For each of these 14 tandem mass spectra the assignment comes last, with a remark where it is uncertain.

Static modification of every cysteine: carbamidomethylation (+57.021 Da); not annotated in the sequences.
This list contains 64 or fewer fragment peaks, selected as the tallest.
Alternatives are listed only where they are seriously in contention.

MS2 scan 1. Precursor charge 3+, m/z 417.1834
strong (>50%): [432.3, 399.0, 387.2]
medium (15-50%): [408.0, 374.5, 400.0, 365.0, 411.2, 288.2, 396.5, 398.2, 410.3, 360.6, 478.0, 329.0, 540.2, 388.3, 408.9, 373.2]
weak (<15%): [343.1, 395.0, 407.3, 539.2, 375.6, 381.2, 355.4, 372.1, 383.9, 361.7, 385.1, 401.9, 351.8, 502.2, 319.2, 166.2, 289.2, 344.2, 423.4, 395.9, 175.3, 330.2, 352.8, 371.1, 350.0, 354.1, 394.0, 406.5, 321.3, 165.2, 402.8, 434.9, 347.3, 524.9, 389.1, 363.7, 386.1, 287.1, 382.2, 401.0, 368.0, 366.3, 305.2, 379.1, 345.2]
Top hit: T(ph)HPAPSM(ox)GSLR
Probability: 0.55
Could also be: THPAPS(ph)M(ox)GSLR 0.45
Same sequence; the site is what is uncertain.
Fragment matches (top candidate): y1 = 175.3 | y2 = 288.2 | b2 = 319.2 | y4 = 432.3

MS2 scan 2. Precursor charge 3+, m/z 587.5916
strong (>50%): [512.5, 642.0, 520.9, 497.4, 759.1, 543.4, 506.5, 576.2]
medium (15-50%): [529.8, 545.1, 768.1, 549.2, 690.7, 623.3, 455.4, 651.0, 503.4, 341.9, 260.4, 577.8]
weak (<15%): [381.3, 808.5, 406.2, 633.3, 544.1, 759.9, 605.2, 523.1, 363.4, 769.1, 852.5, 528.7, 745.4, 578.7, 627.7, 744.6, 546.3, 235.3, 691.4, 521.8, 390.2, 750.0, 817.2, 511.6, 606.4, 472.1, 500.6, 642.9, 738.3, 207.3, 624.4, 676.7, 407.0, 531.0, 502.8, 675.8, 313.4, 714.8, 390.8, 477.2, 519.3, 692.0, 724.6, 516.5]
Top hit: RRHS(ph)YENDGGQPHK
Probability: 0.99
Could also be: none
Precursor mass error: -0.6 ppm; Cleavages seen: 6 of 13
Fragment matches: b4-H3PO4++ = 260.4 | b2 = 313.4 | b5-H3PO4++ or b7+++ = 341.9 | y3 = 381.3 | b5++ = 390.8 | b6-H3PO4++ = 406.2 | b6++ = 455.4 | b7-H2O++ = 503.4 | b13-H3PO4+++ = 506.5 | b7++ = 512.5 | b4-H3PO4 = 519.3 | b8-H3PO4++ = 520.9 | b9-H3PO4++ or y5-NH3 = 549.2 | b10-H3PO4++ = 577.8 | y6-H2O = 605.2 | y6 = 623.3 | y6 isotope = 624.4 | b11-H3PO4++ = 642.0 | y12-H3PO4++ = 675.8 | b11++ = 690.7 | y7 = 738.3 | b13-H3PO4++ = 759.1 | y8 = 852.5

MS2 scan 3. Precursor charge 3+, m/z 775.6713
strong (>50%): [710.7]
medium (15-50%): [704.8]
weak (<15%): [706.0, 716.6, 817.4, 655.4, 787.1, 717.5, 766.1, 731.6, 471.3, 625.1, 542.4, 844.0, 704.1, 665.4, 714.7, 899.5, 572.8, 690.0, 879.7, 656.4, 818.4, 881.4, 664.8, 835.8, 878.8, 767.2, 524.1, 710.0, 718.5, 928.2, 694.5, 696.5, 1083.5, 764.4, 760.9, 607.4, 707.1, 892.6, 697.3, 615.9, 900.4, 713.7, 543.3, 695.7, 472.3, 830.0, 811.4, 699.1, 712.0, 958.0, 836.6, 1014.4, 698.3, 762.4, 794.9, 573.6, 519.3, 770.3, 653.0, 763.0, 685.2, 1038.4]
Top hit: RRHS(ph)SLPTES(ph)DEDIAPAQR
Probability: 0.45
Could also be: RRHSS(ph)LPTES(ph)DEDIAPAQR 0.35; RRHS(ph)SLPT(ph)ESDEDIAPAQR 0.05; RRHSSLPT(ph)ES(ph)DEDIAPAQR 0.05
Same sequence; the site is what is uncertain.
Fragment matches (top candidate): y4 = 471.3 | y4 isotope = 472.3 | b9++ = 572.8 | y6 = 655.4 | b11-H3PO4++ = 664.8 | b11-H2O++ = 704.8 | y13-H3PO4++ = 706.0 | b13-H3PO4++ = 787.1 | b6 = 817.4 | b6 isotope = 818.4 | b15-H3PO4++ = 878.8 | y8 = 899.5 | y8 isotope = 900.4

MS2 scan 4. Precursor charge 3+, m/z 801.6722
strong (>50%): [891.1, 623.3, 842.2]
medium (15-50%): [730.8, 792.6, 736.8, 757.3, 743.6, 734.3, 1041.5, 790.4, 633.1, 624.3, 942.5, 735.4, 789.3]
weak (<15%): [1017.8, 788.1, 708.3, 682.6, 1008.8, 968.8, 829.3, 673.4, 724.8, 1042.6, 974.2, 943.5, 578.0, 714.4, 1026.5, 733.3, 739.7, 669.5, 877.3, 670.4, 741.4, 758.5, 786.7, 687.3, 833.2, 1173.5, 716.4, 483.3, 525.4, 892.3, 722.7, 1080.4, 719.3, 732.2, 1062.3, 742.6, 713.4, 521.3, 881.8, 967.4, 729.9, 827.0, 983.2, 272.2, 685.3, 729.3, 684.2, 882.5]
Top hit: RPPS(ph)PDVIVLS(ph)DSEQPSS(ph)PR
Probability: 0.85
Could also be: RPPS(ph)PDVIVLS(ph)DSEQPS(ph)SPR 0.05; RPPS(ph)PDVIVLSDS(ph)EQPSS(ph)PR 0.05
Same sequence; the site is what is uncertain.
Precursor mass error: -0.4 ppm; Cleavages seen: 9 of 19
Fragment matches (top candidate): y2 = 272.2 | b9++ = 521.3 | y5-H3PO4 = 525.4 | b10++ = 578.0 | y5 = 623.3 | y5 isotope = 624.3 | y12-H3PO4++ = 682.6 | b12++ = 719.3 | y6-H2O = 733.3 | y6-NH3 = 734.3 | y13++ = 788.1 | b14++ = 827.0 | b15-H3PO4++ = 842.2 | b15++ = 891.1 | b8 = 942.5 | y8 = 967.4 | b17++ = 983.2 | y18-H3PO4++ = 1026.5 | b9 = 1041.5 | b9 isotope = 1042.6

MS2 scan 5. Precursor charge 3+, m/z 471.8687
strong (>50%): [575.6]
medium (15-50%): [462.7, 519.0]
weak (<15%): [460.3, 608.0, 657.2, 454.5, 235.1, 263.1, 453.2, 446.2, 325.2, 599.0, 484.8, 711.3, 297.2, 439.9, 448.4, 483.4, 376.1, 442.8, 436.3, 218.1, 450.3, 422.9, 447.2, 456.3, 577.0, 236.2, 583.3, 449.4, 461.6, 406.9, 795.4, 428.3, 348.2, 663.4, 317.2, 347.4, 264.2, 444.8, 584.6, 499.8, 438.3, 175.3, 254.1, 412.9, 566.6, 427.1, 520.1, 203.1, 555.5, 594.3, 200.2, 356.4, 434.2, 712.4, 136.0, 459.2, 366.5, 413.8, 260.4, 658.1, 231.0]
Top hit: SCS(ph)WHTLRMR
Probability: 0.60
Could also be: S(ph)CSWHTLRMR 0.25; SCSWHT(ph)LRMR 0.10
Same sequence; the site is what is uncertain.
Fragment matches (top candidate): y4 = 575.6

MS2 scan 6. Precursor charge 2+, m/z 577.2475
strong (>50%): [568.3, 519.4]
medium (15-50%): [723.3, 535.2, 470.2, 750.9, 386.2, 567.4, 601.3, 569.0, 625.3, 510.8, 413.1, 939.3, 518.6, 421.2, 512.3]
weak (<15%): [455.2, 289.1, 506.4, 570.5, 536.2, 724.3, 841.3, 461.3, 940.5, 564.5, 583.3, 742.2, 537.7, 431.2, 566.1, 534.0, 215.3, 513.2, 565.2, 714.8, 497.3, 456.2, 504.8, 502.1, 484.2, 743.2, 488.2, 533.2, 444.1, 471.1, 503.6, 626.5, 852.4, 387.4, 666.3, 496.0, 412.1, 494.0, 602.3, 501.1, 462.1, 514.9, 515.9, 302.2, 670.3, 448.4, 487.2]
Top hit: VDSEGIS(ph)PNR
Probability: 0.99
Could also be: none
Precursor mass error: -0.7 ppm; Cleavages seen: 7 of 9
Fragment matches: y2 = 289.1 | b3 = 302.2 | y3 = 386.2 | y3 isotope = 387.4 | b4-H2O = 413.1 | y8-H3PO4++ = 421.2 | b4 = 431.2 | y4-H3PO4 = 455.2 | y8-H2O++ = 461.3 | y8++ = 470.2 | b5 = 488.2 | y4-H2O = 535.2 | y4-H2O isotope = 536.2 | b6-H2O = 583.3 | b6 = 601.3 | b6 isotope = 602.3 | y6-H3PO4 = 625.3 | y6-H3PO4 isotope = 626.5 | y5 = 666.3 | b7-H3PO4 = 670.3 | y6 = 723.3 | y6 isotope = 724.3 | y8-H3PO4 = 841.3 | y7 = 852.4 | y8 = 939.3 | y8 isotope = 940.5

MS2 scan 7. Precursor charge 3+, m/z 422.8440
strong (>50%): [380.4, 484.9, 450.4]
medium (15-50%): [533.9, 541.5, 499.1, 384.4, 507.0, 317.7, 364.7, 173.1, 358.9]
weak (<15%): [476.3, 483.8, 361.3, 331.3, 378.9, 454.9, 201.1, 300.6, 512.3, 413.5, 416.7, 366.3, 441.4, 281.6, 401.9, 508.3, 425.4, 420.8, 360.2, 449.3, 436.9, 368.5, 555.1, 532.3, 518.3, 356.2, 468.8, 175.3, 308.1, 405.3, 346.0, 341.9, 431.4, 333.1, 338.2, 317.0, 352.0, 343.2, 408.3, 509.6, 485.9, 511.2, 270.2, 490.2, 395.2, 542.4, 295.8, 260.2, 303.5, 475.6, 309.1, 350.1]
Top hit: unidentified

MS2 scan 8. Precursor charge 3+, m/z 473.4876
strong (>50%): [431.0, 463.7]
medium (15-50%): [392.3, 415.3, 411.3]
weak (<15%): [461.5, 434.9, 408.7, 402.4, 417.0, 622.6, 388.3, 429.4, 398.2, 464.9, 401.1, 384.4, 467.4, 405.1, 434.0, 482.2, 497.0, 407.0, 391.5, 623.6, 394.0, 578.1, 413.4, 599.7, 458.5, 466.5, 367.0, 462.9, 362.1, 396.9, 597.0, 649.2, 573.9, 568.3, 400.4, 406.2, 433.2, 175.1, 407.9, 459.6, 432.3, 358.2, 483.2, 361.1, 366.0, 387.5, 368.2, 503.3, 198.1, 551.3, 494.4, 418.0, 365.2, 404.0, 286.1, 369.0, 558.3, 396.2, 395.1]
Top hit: unassigned

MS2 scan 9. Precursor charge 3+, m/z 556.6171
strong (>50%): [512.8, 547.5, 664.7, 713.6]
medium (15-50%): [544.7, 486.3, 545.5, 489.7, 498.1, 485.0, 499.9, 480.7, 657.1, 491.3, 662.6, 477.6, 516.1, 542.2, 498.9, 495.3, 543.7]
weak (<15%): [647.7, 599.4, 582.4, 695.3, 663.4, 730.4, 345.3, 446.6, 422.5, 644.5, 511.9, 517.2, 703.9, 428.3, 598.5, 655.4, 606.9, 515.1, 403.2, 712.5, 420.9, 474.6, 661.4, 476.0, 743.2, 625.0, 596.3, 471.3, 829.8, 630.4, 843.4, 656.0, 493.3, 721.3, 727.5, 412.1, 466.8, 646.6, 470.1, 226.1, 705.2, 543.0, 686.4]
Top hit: NKDQLKLS(ph)QSTPTK
Probability: 0.45
Could also be: NKDQLKLSQST(ph)PTK 0.35; NKDQLKLSQS(ph)TPTK 0.15
Same sequence; the site is what is uncertain.
Fragment matches (top candidate): b2-NH3 = 226.1 | y3 = 345.3 | b7++ = 420.9 | y8++ = 471.3 | b4 = 486.3 | b5 = 599.4 | y11++ = 656.0 | y6 = 661.4 | y12-H3PO4++ = 664.7 | b13-H3PO4++ = 712.5 | y12++ = 713.6 | b6 = 727.5 | y7-H3PO4 = 730.4 | y8-H3PO4 = 843.4

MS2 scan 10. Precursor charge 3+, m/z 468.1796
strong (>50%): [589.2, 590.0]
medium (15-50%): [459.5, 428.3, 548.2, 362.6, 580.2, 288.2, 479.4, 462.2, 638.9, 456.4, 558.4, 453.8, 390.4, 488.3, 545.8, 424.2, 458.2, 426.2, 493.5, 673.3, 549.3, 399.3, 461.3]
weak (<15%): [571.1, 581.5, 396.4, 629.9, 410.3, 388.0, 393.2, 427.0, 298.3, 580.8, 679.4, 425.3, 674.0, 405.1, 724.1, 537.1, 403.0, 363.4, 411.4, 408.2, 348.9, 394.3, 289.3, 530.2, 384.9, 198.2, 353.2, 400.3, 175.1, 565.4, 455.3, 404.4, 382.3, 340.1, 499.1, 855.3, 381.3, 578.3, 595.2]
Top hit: KSAS(ph)ATSSSS(ph)SSR
Probability: 0.15
Could also be: KS(ph)ASATSSSS(ph)SSR 0.15; KSASAT(ph)SSSS(ph)SSR 0.10; KSASATS(ph)SSS(ph)SSR 0.05
Same sequence; the site is what is uncertain.
Fragment matches (top candidate): y1 = 175.1 | b2-H2O = 198.2 | y7-H3PO4++ = 340.1 | y9-H3PO4++ or a4 = 426.2 | precursor-H2O+++ = 462.2 | y4-NH3 = 499.1 | b11++ = 571.1

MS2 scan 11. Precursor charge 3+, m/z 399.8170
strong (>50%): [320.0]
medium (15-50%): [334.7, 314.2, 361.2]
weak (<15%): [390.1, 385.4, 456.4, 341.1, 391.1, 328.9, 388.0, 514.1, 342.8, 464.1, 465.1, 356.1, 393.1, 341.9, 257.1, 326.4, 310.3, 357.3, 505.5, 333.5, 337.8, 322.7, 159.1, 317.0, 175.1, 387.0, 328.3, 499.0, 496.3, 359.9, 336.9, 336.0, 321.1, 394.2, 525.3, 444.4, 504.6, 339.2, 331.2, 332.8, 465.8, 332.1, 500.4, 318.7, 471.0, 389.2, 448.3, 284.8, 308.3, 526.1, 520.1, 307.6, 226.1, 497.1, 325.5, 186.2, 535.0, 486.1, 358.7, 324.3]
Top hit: unidentified

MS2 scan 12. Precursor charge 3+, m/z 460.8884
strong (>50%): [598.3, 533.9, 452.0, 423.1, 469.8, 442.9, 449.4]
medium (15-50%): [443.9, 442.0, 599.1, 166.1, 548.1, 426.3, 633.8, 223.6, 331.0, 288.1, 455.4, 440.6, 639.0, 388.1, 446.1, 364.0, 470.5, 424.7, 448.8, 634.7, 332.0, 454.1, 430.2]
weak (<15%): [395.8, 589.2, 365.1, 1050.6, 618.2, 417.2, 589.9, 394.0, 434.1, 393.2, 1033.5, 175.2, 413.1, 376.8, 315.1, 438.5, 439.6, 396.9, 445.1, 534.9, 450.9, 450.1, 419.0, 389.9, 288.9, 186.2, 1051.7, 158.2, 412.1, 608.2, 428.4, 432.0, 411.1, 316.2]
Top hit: NAEKYAEEDRR
Probability: 0.90
Could also be: none
Precursor mass error: +0.3 ppm; Cleavages seen: 9 of 10
Fragment matches: y2++ = 166.1 | y1 = 175.2 | y3++ = 223.6 | y4++ = 288.1 | b3 = 315.1 | y2 = 331.0 | y6++ = 388.1 | y10+++ = 423.1 | b4 = 442.9 | y3 = 446.1 | y7++ = 469.8 | y8++ = 533.9 | y9++ = 598.3 | y10++ = 633.8

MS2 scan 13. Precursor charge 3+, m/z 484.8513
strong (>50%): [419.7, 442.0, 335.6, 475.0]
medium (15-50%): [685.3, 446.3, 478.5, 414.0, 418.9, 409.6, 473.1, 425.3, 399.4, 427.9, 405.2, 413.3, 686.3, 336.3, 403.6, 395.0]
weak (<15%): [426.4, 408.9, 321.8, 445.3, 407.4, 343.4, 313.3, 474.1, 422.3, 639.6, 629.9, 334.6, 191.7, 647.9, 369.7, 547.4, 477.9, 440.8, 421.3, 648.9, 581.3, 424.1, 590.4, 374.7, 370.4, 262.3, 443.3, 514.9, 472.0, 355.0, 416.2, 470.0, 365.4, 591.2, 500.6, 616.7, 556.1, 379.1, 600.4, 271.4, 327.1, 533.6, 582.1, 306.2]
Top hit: TAAS(ph)STPSGPSS(ph)SR
Probability: 0.15
Could also be: T(ph)AASSTPSGPSS(ph)SR 0.15; TAAS(ph)STPSGPS(ph)SSR 0.10; T(ph)AASSTPSGPS(ph)SSR 0.10
Same sequence; the site is what is uncertain.
Fragment matches (top candidate): y2 = 262.3 | b4-H3PO4 = 313.3 | y6++ = 335.6 | b8-H3PO4++ = 343.4 | y8++ = 427.9 | y9++ = 478.5 | b8-H3PO4 = 685.3 | b8-H3PO4 isotope = 686.3

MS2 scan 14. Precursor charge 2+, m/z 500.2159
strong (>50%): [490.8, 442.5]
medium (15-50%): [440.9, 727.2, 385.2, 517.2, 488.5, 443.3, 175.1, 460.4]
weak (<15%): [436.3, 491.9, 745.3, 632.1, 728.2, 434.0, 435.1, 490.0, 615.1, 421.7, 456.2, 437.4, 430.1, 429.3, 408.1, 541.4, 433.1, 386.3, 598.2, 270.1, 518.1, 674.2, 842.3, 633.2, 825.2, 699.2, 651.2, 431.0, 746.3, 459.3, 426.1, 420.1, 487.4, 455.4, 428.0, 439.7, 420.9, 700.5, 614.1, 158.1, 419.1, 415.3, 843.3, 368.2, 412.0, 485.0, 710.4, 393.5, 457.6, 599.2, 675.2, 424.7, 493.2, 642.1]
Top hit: RLDSS(ph)GER
Probability: 0.70
Could also be: RLDS(ph)SGER 0.30
Same sequence; the site is what is uncertain.
Fragment matches (top candidate): y1-NH3 = 158.1 | y1 = 175.1 | b2 = 270.1 | b3-NH3 = 368.2 | b3 = 385.2 | b3 isotope = 386.3 | y4-H3PO4 = 430.1 | precursor-H2O++ = 490.8 | y5-H3PO4 = 517.2 | y5-H3PO4 isotope = 518.1 | b5-H3PO4 = 541.4 | y5 = 615.1 | y6-H3PO4 = 632.1 | y6-H3PO4 isotope = 633.2 | b7-H3PO4 = 727.2 | b7-H3PO4 isotope = 728.2 | y7-H3PO4 = 745.3 | y7-H3PO4 isotope = 746.3

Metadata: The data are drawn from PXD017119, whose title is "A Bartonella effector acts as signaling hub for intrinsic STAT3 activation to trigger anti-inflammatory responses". Organism(s): Mus musculus. For these measurements the instrument was LTQ Orbitrap Elite. Fragment m/z values are accurate only to about 0.5.